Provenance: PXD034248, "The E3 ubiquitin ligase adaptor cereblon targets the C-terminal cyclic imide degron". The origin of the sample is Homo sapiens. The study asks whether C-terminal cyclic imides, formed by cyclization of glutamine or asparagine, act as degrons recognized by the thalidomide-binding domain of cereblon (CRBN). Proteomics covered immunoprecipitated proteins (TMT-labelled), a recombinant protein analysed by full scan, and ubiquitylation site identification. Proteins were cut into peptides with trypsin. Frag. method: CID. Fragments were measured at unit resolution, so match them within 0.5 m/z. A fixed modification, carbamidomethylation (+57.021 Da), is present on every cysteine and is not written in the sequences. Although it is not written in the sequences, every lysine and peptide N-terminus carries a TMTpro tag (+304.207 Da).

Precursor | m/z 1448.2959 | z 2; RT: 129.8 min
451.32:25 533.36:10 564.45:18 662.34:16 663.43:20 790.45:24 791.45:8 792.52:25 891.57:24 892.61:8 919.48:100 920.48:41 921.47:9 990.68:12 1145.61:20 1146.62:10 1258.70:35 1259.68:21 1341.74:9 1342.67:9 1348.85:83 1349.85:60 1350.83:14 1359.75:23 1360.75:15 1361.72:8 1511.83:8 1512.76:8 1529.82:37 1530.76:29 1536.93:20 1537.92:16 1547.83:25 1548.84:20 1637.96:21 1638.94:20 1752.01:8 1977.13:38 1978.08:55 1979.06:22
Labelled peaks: 451.32 y1; 564.45 y2; 663.43 y3; 792.52 y4; 891.57 y5; 990.68 y6; 1348.85 y9; 1536.93 y11; 1637.96 y12; 1977.13 y15; 533.36 b2; 662.34 b3; 790.45 b4; 919.48 b5; 1145.61 b7; 1258.70 b8; 1359.75 b9; 1547.83 b11; 1341.74 b9-H2O; 1342.67 b9-NH3; 1529.82 b11-H2O; 791.45 b4 isotope; 892.61 y5 isotope; 920.48 b5 isotope; 1146.62 b7 isotope; 1259.68 b8 isotope; 1349.85 y9 isotope; 1360.75 b9 isotope; 1537.92 y11 isotope; 1548.84 b11 isotope; 1638.94 y12 isotope; 1978.08 y15 isotope
Best hit: VEEQEPELTSTPNFVVEVIK (0.99)
Molecular formula: C118[13C]14H213N25[15N]4O42; Matched intensity: 89%; Backbone bonds with an ion: 14 of 19; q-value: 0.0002; From protein: Complement component 1 Q subcomponent-binding protein, mitochondrial (C1QBP, Q07021); Taxon: Homo sapiens; Order not fixed by the main ion series: V1-E2, P6-E7, S10-T11, P12-F14